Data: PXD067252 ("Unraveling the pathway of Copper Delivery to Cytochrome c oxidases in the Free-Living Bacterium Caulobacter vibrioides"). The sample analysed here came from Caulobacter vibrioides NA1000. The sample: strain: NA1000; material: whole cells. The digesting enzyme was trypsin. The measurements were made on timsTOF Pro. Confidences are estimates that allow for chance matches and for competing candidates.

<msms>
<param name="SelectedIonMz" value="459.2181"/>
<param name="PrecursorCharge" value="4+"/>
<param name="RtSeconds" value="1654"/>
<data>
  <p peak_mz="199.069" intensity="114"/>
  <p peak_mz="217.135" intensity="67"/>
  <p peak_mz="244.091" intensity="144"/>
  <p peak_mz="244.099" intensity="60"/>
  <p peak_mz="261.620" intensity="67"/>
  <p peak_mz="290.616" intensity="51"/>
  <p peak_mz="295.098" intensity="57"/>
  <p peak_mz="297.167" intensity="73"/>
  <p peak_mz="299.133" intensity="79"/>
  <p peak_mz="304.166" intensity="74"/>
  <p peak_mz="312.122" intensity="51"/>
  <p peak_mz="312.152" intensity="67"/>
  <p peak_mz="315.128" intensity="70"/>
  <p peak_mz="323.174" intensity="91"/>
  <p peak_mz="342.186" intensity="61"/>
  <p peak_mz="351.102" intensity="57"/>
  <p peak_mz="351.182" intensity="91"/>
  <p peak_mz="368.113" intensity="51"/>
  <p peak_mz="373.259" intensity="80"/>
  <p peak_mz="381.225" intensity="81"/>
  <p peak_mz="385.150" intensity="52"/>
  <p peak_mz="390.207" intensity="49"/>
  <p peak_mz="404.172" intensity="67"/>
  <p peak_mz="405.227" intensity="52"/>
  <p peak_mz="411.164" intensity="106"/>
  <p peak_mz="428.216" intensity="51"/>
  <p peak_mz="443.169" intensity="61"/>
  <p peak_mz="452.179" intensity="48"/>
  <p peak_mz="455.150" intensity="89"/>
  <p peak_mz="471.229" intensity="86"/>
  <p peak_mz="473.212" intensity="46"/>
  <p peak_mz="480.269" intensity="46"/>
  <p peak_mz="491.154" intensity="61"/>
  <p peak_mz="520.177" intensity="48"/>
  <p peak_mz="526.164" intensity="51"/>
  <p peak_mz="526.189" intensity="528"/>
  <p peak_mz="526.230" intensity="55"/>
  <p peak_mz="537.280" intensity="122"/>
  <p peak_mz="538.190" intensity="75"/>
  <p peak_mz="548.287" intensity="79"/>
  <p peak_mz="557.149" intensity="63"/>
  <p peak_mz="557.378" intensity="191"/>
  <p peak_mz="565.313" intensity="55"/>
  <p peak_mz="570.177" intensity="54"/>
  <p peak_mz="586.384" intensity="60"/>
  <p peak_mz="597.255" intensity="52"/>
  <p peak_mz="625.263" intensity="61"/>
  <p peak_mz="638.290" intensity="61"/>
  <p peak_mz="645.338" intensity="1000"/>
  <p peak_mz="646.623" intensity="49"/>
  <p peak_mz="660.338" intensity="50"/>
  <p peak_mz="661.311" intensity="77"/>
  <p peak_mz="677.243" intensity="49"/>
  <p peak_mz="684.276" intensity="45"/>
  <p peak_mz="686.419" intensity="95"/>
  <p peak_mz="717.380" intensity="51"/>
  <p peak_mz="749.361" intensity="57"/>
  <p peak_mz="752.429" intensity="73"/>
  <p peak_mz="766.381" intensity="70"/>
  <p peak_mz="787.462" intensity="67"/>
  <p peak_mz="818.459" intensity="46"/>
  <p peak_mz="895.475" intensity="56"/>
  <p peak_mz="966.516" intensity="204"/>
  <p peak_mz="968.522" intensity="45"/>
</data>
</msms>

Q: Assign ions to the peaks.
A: 304.17 (y2) | 548.29 (y4) | 645.34 (y5) | 323.17 (y5^2) | 895.48 (y7) | 966.52 (y8) | 411.16 (b4) | 526.19 (b5) | 625.26 (b6) | 473.21 (b14^3) | 244.09 (internal GGE) | 315.13 (internal GGEA) | 342.19 (internal PML) | 455.15 (internal SHDD) | 471.23 (internal PMLE)

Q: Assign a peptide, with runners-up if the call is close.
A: ASHDDVGGEALHPMLER (confidence 0.99)

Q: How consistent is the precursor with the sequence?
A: From the calculated m/z, 459.2192, an error of -2.3 ppm follows.